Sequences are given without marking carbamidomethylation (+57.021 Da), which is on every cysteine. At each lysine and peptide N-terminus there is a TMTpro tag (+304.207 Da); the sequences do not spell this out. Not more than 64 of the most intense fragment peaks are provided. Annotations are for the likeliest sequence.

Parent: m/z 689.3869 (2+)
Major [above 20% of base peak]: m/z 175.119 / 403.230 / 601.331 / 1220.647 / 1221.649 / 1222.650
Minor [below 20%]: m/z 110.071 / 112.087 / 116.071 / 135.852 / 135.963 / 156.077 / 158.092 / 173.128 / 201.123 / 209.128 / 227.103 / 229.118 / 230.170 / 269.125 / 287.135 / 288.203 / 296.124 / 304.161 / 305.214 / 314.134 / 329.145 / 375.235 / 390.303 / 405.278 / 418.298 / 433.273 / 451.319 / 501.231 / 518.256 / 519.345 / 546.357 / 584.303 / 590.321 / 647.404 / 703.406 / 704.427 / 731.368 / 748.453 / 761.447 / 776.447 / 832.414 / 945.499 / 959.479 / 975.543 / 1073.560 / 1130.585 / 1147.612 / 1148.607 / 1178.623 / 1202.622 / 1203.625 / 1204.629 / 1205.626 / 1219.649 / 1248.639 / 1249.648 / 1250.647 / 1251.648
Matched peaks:
- y1, 175.119
- y2, 304.161
- y3, 403.230
- y4, 518.256
- y7, 731.368
- y8, 832.414
- y9, 945.499
- b1, 433.273
- b2, 546.357
- b3, 647.404
- b4, 704.427
- b5, 761.447
- b7, 975.543
- y1-NH3, 158.092
- y2-NH3, 287.135
- y4-NH3, 501.231
- a1, 405.278
- int. GGVD, 329.145
- immonium R-NH3, 112.087
- whole tag, 305.214
Candidates: {"QLTGGVDVER": 0.99}
Formula: C52[13C]7H101N15[15N]2O20
Calculated monoisotopic mass: 1376.7584 Da
Explained intensity: 30%
Backbone bonds with an ion: 9 of 9
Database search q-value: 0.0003
Protein match: Eukaryotic translation initiation factor 4 gamma 3 (EIF4G3, O43432)
Residues the ladder does not order: none
Probable second peptide in the scan: LTQEPESIR (2+, m/z 688.89): y2 288.203, y3 375.235, b2 519.345, y5 601.331, b4 776.447, y8 959.479

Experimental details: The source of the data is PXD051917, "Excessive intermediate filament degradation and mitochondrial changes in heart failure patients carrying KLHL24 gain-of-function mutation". Organism: Homo sapiens. Protease: trypsin. Fragmentation was carried out by HCD, with Orbitrap Exploris 480 as the instrument.